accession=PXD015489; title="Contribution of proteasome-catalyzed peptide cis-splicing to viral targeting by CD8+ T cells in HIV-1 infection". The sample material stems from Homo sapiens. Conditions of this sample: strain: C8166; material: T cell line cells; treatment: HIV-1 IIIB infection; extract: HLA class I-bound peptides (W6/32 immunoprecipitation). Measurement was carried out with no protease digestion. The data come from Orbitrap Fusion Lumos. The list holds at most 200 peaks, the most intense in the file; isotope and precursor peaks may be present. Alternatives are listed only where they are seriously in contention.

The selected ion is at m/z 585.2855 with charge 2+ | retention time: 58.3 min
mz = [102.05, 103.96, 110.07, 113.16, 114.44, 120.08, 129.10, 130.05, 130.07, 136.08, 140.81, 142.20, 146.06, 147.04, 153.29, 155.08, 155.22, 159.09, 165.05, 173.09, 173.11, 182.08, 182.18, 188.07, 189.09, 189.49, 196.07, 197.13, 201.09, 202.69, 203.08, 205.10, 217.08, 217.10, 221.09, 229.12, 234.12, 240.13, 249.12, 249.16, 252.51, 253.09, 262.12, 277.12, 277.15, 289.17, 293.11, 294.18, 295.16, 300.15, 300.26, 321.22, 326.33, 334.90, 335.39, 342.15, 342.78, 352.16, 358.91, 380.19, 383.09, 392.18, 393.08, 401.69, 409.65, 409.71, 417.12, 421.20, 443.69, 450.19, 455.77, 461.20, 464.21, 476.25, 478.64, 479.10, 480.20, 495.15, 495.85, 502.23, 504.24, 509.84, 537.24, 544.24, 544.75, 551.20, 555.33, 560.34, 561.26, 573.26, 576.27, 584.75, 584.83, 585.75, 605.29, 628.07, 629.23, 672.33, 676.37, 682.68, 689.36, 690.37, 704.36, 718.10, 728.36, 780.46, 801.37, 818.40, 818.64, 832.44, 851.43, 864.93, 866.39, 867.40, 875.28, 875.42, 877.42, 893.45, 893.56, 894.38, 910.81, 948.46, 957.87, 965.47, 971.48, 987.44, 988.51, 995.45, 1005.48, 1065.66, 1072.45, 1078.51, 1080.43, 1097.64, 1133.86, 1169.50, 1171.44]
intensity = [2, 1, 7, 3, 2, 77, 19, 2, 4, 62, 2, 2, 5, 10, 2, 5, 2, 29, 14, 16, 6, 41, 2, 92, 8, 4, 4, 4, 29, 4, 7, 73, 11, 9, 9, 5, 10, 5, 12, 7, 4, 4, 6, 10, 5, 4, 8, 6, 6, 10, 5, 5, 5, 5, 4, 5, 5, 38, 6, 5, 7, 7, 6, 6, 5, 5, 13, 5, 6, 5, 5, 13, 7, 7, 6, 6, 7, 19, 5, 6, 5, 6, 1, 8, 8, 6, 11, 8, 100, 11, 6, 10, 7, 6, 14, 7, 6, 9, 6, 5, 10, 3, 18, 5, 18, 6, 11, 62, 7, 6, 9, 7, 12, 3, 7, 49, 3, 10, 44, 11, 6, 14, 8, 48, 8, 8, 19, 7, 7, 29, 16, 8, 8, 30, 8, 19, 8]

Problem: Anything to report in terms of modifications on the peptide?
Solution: No reportable modification.

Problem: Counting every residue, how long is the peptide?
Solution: It contains 9 residues.

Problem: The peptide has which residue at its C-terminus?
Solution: Tryptophan (W).

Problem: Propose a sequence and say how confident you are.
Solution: FEKAEVNFW
Confidence: 0.99

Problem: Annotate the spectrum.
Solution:
120.08 → imm(F)
205.10 → y1
818.40 → b7
965.47 → b8
352.16 → y2
159.09 → imm(W)
704.36 → b6
605.29 → b5
249.12 → a2
801.37 → b7-NH3
300.15 → AEV internal
893.45 → y7
277.12 → b2
476.25 → b4
409.71 → b7^2
102.05 → imm(E)

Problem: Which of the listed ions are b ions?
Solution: b2, b4, b5, b6, b7 and b8.

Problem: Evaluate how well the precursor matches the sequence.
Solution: Theory gives m/z 585.2849; the error is then +1.0 ppm.